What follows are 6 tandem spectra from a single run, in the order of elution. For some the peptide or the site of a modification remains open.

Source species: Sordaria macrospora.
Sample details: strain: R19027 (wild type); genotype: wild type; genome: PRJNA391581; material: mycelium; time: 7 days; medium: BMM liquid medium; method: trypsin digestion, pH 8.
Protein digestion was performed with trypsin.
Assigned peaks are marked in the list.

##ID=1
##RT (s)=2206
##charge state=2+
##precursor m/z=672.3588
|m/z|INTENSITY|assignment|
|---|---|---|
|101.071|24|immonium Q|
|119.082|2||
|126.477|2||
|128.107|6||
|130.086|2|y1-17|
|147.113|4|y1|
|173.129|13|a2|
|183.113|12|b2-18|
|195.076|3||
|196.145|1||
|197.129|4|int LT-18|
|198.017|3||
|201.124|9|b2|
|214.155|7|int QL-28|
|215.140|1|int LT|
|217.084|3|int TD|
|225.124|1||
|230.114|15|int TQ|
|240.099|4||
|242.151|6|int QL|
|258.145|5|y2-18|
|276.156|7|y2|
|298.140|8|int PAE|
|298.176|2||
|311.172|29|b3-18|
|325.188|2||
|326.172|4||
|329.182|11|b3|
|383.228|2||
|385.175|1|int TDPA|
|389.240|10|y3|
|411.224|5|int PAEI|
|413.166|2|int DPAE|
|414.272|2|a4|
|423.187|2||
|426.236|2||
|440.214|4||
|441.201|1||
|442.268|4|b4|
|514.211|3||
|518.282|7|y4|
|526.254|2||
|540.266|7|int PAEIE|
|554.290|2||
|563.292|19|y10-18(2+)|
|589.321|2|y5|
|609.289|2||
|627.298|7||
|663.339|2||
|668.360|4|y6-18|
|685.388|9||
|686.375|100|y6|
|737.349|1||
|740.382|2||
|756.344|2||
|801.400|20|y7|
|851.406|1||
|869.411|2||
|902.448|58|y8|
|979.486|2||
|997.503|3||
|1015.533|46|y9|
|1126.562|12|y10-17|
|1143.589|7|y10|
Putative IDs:
1. VTQLTDPAEIEK	confident
Modified residues: none
Organism: Sordaria macrospora

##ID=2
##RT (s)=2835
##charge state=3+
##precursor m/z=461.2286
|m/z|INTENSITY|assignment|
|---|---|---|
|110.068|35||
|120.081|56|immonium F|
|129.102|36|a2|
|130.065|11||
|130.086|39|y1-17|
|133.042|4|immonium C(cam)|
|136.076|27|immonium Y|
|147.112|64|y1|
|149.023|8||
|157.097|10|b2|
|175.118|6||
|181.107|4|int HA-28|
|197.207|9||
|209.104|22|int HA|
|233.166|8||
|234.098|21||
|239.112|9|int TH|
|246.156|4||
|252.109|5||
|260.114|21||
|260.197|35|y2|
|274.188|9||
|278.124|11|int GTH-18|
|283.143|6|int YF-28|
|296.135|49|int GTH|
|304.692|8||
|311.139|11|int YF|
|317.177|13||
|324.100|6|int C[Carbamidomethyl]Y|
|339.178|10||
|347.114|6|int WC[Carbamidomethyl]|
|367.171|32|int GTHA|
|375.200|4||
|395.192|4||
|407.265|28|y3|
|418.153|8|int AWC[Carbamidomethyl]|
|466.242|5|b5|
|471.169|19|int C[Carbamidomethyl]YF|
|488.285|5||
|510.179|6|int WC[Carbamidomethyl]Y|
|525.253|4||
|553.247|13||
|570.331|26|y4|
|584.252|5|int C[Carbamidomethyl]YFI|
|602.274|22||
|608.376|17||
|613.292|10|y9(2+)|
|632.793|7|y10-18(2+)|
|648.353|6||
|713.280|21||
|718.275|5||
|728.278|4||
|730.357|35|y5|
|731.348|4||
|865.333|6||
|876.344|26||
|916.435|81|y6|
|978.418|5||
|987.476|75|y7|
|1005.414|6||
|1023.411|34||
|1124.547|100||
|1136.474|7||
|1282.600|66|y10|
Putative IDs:
1. VGTHAWC[Carbamidomethyl]YFIK	confident
Modified residues: carbamidomethylation on C7
Organism: Sordaria macrospora

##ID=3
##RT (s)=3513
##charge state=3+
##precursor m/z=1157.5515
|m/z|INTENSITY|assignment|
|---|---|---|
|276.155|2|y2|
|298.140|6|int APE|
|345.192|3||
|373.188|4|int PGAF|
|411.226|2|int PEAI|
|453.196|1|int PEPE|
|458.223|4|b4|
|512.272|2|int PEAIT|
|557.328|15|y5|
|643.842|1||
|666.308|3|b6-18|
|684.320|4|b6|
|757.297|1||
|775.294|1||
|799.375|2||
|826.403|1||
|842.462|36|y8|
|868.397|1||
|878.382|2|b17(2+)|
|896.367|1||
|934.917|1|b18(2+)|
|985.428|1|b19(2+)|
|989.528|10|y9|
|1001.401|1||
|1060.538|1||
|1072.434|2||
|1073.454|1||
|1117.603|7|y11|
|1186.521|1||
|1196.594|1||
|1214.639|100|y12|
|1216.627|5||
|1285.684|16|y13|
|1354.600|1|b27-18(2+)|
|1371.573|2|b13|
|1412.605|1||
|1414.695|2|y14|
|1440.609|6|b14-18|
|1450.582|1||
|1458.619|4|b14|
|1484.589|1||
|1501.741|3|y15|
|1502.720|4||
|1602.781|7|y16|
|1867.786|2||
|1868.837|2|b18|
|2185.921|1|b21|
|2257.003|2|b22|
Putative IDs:
1. EEKAPEPESESSASPEAITSEAPGAFPSTPAIEK	fairly confident
Modified residues: none
Organism: Sordaria macrospora

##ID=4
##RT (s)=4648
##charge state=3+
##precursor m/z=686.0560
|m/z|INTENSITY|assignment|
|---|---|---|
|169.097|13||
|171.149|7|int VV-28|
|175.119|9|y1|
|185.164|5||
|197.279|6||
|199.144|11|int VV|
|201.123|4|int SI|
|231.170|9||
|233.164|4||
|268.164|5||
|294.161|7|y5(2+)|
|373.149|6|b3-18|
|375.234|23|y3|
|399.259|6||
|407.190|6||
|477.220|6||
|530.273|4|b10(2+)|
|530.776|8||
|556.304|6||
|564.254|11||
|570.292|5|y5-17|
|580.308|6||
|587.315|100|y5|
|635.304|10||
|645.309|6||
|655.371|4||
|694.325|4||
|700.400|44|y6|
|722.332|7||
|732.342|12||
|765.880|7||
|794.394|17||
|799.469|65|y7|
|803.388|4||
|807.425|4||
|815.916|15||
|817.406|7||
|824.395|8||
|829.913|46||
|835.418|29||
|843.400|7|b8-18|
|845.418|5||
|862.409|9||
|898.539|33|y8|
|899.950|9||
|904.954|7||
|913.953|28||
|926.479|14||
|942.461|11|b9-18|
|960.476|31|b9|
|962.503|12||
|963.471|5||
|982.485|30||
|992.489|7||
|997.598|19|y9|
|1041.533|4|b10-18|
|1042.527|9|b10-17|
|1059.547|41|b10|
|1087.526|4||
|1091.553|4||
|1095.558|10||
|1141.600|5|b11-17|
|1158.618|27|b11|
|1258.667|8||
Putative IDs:
1. EFNLGKGDVVVVVLPDSIR	fairly confident
Modified residues: none
Organism: Sordaria macrospora

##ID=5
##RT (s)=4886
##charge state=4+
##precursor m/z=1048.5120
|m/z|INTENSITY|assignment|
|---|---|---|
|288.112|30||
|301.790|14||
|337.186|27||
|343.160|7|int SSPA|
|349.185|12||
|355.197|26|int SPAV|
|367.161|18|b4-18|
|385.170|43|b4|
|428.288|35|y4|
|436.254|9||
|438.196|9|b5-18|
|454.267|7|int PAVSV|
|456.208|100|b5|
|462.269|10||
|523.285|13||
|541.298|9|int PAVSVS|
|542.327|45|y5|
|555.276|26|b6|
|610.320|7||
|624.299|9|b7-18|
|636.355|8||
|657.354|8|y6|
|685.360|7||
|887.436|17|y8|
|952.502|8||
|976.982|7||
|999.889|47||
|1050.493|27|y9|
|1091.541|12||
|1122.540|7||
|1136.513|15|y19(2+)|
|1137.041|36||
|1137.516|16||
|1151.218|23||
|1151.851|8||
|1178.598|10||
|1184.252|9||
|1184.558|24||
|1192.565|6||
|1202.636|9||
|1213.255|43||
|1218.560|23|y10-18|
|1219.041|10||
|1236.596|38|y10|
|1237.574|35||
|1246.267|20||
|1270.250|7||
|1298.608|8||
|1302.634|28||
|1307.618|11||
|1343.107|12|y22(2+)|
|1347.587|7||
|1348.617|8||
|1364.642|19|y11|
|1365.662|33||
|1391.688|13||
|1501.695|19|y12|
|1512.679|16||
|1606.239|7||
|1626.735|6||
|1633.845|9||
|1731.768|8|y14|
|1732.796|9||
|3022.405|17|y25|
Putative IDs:
1. [Acetyl]-ASSPAVSVSIIDSHIHLYPQSEVETHQWYTEDNPLAK	fairly confident
Modified residues: acetylation on the N-terminus
Organism: Sordaria macrospora

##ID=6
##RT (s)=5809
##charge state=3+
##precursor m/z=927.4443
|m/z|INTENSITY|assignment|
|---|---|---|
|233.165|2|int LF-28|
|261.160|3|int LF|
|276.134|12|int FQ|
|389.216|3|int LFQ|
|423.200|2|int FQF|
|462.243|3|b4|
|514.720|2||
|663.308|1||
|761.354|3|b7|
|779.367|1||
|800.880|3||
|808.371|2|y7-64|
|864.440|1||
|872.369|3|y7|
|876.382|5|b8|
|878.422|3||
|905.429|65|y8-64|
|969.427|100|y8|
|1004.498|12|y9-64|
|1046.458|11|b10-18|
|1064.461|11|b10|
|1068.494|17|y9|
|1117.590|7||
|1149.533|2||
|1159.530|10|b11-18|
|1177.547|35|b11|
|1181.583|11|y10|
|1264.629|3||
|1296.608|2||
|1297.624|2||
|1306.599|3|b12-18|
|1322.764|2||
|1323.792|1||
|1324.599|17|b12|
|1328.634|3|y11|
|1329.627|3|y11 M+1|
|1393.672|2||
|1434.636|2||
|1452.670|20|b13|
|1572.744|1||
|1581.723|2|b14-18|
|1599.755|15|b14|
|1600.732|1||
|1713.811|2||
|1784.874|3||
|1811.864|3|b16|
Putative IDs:
1. SAFRPSDDSTLFQFLVPSNM[Oxidation]MFAR	tentative
2. SAFRPSDDSTLFQFLVPSNMM[Oxidation]FAR	tentative
These differ only in where the modification sits.
Organism: Sordaria macrospora